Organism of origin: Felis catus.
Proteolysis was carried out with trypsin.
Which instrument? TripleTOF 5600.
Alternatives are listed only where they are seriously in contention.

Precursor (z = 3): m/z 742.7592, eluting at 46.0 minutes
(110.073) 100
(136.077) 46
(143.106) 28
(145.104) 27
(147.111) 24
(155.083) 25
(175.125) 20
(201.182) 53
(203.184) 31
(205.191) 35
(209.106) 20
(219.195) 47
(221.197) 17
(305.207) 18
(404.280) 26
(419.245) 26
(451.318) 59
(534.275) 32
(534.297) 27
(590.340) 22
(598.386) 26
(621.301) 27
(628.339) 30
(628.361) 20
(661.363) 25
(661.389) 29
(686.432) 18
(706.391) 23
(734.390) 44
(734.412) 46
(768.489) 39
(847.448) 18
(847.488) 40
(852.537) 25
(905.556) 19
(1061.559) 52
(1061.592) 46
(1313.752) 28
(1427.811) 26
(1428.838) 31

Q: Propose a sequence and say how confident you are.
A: [iTRAQ8plex]-NDSIIVDIFHGLFK[iTRAQ8plex] - near certain, 99%

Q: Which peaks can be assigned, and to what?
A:
mz,ion
110.073,imm(H)
451.318,y1
534.275,b2
598.386,y2
734.390,b4
768.489,y4
847.488,b5
905.556,y5
1061.592,b7

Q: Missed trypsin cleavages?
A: No missed cleavages.

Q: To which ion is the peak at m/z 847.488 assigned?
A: m/z 847.488 is b5: the first 5 residues (NDSII), charge 1+.